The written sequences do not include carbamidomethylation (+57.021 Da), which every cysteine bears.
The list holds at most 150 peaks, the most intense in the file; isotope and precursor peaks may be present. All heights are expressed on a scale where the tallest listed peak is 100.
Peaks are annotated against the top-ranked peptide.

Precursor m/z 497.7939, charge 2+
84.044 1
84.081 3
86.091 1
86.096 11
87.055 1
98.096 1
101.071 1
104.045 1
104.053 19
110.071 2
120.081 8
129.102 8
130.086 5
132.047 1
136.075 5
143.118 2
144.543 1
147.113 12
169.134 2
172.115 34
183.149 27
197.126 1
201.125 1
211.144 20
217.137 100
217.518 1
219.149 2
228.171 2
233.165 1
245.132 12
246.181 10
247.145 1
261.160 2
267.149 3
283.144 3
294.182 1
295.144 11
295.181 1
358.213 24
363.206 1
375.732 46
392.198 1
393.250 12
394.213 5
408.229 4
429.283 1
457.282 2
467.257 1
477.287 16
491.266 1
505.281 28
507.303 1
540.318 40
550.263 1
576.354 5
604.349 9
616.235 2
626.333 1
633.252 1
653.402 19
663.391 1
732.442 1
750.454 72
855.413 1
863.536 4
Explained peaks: 84.081 imm(K-NH3), 86.096 imm(L/I), 104.053 imm(M), 120.081 imm(F), 129.102 y1-H2O+, 130.086 y1-NH3+, 147.113 y1+, 183.149 LP-CO internal, 211.144 LP internal, 217.137 a2+, 219.149 FV-CO internal, 228.171 y2-H2O+, 233.165 IF-CO internal, 245.132 b2+, 246.181 y2+, 247.145 FV internal, 261.160 IF internal, 267.149 FF-CO internal, 295.144 FF internal, 358.213 PIF internal, 375.732 y6++, 393.250 y3+, 394.213 FFV internal, 408.229 IFF internal, 505.281 PIFF internal, 540.318 y4+, 604.349 PIFFV internal, 653.402 y5+, 750.454 y6+, 863.536 y7+
Possible identities:
#1 MLPIFFVK: high, 99%
Formula: C51H79N9O9S; Calculated monoisotopic mass: 993.5721 Da; Precursor mass error: +1.1 ppm; Cleavages seen: 7 of 7

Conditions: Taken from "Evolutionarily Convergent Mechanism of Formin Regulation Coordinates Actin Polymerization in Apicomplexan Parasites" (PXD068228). Origin (species): Toxoplasma gondii ME49. The sample: strain: ME49; extract: in-gel tryptic digest. Protease: trypsin. MS/MS acquired on Orbitrap Eclipse.